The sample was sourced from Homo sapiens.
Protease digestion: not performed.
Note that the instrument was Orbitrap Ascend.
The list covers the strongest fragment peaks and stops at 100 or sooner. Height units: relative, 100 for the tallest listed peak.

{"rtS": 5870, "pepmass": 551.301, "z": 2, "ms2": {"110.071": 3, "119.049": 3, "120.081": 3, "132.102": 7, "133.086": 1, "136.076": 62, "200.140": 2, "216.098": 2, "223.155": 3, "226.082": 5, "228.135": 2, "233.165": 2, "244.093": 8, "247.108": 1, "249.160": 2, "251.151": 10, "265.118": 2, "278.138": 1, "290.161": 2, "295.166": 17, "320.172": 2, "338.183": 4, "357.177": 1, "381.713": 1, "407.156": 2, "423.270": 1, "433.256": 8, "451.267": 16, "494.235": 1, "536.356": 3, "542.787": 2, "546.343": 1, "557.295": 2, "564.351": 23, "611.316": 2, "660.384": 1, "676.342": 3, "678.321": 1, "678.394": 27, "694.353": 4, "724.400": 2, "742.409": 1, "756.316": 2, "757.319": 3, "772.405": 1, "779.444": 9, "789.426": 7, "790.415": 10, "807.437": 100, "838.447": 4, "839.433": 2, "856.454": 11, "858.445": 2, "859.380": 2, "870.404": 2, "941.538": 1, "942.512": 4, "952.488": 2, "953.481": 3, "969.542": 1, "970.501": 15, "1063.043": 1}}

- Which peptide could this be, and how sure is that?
  HLSIINEYL
Chance of being right: 0.99

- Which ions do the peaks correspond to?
  110.071	Imm-H
132.102	y1
136.076	Imm-Y
200.140	internal-IN-CO
216.098	internal-NE-CO
223.155	a2
226.082	internal-NE-H2O
228.135	internal-IN
244.093	internal-NE
251.151	b2
295.166	y2
320.172	b3-H2O
338.183	b3
357.177	internal-INE
407.156	internal-NEY
423.270	a4
433.256	b4-H2O
451.267	b4
536.356	a5
542.787	precursor-NH3++
546.343	b5-H2O
564.351	b5
660.384	b6-H2O
678.394	b6
779.444	a7
789.426	b7-H2O
790.415	b7-NH3
807.437	b7
942.512	a8
952.488	b8-H2O
953.481	b8-NH3
970.501	b8

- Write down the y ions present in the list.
  y1 and y2.

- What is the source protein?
  Ras GTPase-activating-like protein IQGAP1 (IQGAP1, P46940), residues 1247 to 1255.